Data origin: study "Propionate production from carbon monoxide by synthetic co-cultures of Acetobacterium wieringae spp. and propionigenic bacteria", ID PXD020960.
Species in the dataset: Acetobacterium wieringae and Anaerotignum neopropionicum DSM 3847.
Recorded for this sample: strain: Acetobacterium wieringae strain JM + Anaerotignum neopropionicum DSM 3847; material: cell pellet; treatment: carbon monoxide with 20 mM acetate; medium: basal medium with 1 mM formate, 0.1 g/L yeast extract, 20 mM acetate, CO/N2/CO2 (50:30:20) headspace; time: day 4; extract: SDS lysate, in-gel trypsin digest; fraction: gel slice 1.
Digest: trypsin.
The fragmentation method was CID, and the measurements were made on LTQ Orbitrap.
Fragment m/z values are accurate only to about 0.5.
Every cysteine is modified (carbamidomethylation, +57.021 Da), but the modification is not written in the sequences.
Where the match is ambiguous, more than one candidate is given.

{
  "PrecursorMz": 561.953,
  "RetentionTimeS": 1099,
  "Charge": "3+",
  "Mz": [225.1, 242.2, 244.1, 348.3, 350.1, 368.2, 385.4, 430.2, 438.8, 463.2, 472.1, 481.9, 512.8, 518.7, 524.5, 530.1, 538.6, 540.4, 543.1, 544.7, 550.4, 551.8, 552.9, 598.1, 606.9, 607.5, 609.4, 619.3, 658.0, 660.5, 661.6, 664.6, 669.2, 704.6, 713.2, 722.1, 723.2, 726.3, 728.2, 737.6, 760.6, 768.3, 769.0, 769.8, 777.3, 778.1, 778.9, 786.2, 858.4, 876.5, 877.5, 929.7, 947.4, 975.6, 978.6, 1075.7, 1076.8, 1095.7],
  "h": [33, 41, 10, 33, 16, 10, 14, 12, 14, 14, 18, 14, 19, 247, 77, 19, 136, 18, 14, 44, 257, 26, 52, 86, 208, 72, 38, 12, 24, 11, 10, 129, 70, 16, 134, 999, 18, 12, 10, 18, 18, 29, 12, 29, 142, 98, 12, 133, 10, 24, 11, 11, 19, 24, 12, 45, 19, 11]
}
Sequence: IQDDHPFVIRDNSK (very strong, 99%)
Modified residues: none
Share of listed intensity explained: 69%
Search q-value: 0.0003
Order taken from the database: P6-D11, N12-S13
Marked peaks: b2-NH3 (225.1); b2 (242.2); y3 (348.3); y13-H2O+++ or y13-NH3+++ (518.7); y9++ (538.6); y10-H2O++ (598.1); y10++ (606.9); b5 (609.4); y11++ (664.6); b11++ (669.2); y12-H2O++ (713.2); y12++ (722.1); b13++ (769.8); y13-H2O++ or y13-NH3++ (777.3); y13++ (786.2); y9 (1075.7); y9 isotope (1076.8)